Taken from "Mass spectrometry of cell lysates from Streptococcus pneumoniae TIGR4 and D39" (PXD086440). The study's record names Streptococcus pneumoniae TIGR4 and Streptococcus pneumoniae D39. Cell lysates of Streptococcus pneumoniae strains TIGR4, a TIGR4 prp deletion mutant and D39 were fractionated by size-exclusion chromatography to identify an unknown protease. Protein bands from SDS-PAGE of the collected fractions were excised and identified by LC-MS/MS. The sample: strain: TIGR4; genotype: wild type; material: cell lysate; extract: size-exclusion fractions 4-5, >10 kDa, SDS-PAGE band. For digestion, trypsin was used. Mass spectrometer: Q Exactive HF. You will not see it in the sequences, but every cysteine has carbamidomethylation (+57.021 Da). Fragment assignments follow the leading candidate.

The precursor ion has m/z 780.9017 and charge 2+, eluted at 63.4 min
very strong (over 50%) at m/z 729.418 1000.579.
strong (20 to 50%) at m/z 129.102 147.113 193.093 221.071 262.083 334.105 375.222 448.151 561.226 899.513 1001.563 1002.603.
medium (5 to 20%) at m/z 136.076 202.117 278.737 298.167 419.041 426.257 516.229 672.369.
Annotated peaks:
129.10,y1-H2O
147.11,y1
262.08,internal-M[Oxidation]N
334.11,b3
375.22,y3
448.15,b4
561.23,b5
729.42,y7
899.51,y9
1000.58,y10
Best hit: DAM[Oxidation]NITGLGPSIVEK
Reliability: confident
Modified residues: oxidation on M3; Chemical formula: C66H113N17O24S; Precursor error: +1.5 ppm; Explained intensity: 64%; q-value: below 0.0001; Protein's organism: Streptococcus pneumoniae